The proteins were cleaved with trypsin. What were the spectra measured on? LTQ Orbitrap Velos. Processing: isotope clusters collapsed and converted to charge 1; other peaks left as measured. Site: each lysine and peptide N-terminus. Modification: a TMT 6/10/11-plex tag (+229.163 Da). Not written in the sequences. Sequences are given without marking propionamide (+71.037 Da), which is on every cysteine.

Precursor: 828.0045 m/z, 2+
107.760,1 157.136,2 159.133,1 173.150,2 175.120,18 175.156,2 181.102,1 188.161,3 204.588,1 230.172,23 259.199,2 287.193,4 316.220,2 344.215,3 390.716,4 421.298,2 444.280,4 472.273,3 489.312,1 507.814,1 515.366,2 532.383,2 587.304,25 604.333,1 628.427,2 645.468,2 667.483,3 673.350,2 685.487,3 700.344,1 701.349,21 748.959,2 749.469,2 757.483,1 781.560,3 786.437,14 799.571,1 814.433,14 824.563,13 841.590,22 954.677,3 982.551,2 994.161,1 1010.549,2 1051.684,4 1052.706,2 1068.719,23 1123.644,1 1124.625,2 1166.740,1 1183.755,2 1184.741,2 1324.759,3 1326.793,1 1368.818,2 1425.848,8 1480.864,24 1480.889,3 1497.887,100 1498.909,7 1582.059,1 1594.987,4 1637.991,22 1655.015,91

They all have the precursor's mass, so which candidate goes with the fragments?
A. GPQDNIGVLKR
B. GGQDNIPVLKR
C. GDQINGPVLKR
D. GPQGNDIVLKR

Answer: B
The number of matched b and y ions is 8 for A, 18 for B, 11 for C and 8 for D.

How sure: 99%
Fragment assignments: 175.120 (y1), 230.172 (intact tag), 259.199 (a1), 287.193 (b1), 316.220 (a2), 344.215 (b2), 421.298 (y5^2+), 444.280 (a3), 472.273 (b3), 532.383 (y2), 587.304 (b4), 645.468 (y3), 673.350 (a5), 701.349 (b5), 786.437 (a6), 814.433 (b6), 824.563 (y5-NH3), 841.590 (y5), 954.677 (y6), 1010.549 (b8), 1051.684 (y7-NH3), 1068.719 (y7), 1123.644 (b9), 1183.755 (y8), 1368.818 (y10), 1480.889 (b10), 1655.015 (precursor)